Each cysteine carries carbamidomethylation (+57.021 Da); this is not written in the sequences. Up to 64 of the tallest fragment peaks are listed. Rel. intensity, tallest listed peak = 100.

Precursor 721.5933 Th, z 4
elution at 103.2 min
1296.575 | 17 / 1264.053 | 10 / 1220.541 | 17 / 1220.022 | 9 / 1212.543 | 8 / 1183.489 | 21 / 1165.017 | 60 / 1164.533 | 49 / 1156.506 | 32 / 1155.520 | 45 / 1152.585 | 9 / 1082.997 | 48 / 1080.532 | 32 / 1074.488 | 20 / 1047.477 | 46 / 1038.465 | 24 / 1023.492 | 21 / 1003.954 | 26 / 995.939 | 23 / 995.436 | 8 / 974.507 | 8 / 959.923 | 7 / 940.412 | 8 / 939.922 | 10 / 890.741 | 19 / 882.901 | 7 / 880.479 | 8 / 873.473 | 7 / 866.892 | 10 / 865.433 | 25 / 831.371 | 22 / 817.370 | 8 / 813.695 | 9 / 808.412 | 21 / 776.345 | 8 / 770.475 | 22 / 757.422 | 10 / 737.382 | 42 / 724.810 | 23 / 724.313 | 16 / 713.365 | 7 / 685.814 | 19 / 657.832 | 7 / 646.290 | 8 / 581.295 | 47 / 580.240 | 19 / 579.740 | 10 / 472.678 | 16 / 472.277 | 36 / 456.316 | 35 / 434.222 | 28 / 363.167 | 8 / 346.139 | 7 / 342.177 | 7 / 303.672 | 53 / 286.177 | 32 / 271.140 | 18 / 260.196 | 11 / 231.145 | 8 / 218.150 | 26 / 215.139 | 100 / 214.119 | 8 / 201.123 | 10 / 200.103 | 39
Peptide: TIAAAQYASGADVIYQAAGGTGAGVFSEAK, carrying a calcium ion in place of two protons (+37.947 Da) at an undetermined site
Reliability: probable
Source protein: BMP family protein (lpp, Q4U3W7) | Location: 211-240 | Precursor neutral mass: 2882.344 Da
Explained peaks:
internal AQ 200.103
y2-NH3 201.123
internal AAA 214.119
b2 215.139
y2 218.150
internal AAQ 271.140
b3 286.177
internal AAAQ 342.177
internal AQY 363.167
y4 434.222
y5 581.295
y7 737.382
y8 808.412
y9 865.433
y19++ 939.922
y21-NH3++ 995.436
y21++ 1003.954
y11 1023.492
y22-H2O++ 1038.465
y22++ 1047.477
y23-NH3++ 1074.488
y12 1080.532
y23++ 1082.997
y24-H2O++ 1155.520
y24++ 1164.533
y25-NH3++ 1220.022
y26++ 1264.053

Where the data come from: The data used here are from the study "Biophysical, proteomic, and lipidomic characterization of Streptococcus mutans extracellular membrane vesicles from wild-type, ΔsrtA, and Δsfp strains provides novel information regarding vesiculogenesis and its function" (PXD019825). The sample material stems from Streptococcus mutans serotype C. Sample conditions: material: cytoplasmic membrane; medium: Terleckyj defined medium; genotype: wild type. Proteins were proteolysed with trypsin. Instrument of acquisition: Q Exactive HF.